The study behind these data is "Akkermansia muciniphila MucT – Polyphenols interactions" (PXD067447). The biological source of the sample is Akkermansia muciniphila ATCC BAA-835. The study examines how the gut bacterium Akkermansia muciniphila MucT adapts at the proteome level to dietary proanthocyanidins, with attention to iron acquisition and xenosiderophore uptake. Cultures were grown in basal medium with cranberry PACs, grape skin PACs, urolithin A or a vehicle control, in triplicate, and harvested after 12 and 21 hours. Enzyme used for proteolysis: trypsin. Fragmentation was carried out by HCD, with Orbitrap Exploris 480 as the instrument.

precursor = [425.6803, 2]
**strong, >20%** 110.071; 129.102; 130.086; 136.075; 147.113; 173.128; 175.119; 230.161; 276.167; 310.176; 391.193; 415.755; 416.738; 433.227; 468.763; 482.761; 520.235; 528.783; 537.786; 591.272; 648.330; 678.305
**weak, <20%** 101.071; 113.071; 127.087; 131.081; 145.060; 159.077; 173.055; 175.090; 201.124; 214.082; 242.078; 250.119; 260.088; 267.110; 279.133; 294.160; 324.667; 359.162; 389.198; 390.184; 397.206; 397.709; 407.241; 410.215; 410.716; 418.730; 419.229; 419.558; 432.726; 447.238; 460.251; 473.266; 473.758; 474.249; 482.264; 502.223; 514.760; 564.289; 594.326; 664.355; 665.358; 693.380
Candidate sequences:
1) DGSAEDTR (very high)
Precursor error: -0.5 ppm
Intensity explained: 24%
Backbone bonds with an ion: 6 of 7
Taxon: Akkermansia muciniphila
Measured neutral mass: 849.346 Da
Residues whose order the peaks leave open: D1-G2
Ions assigned:
a2 145.060
b2 173.055
y1 175.119
b3-H2O 242.078
b3 260.088
y2 276.167
y7-H2O 2+ 359.162
y3 391.193
y4-H2O 502.223
y4 520.235
y5 591.272
y6 678.305